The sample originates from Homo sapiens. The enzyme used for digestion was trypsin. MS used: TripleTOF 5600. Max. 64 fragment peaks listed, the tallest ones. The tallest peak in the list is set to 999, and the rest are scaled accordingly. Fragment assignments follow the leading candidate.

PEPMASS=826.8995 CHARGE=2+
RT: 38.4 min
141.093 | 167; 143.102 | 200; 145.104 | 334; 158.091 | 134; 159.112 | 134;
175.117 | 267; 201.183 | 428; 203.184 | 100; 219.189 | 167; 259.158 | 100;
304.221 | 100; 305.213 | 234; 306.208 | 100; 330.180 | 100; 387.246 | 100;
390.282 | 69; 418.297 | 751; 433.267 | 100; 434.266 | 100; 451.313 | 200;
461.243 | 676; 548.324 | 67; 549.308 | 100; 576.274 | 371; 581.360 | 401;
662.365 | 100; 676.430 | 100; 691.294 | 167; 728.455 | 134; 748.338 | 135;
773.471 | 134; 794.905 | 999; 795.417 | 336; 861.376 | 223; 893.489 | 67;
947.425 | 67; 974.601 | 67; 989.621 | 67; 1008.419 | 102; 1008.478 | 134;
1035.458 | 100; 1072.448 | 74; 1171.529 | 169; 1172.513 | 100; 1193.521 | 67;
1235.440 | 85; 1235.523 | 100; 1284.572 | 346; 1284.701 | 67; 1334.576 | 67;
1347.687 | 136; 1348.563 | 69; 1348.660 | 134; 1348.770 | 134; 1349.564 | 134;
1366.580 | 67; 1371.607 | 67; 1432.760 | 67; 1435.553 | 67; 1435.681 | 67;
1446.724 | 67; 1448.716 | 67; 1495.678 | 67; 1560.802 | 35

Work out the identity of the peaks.
158.091 y1-NH3, 175.117 y1, 305.213 tag ion, 418.297 b1, 461.243 y4, 576.274 y5, 581.360 b2, 691.294 y6, 861.376 y8-CH4SO, 1072.448 y9, 1235.523 y10

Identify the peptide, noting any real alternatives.
[iTRAQ8plex]-LYFSM[Oxidation]DDGQTR (99%)

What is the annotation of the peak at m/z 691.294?
The ion at m/z 691.294 is y6, corresponding to the last 6 residues (DDGQTR), charge 1+.

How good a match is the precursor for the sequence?
Computed m/z 826.8982, giving +1.6 ppm error.

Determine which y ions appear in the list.
y1, y4, y5, y6, y9 and y10.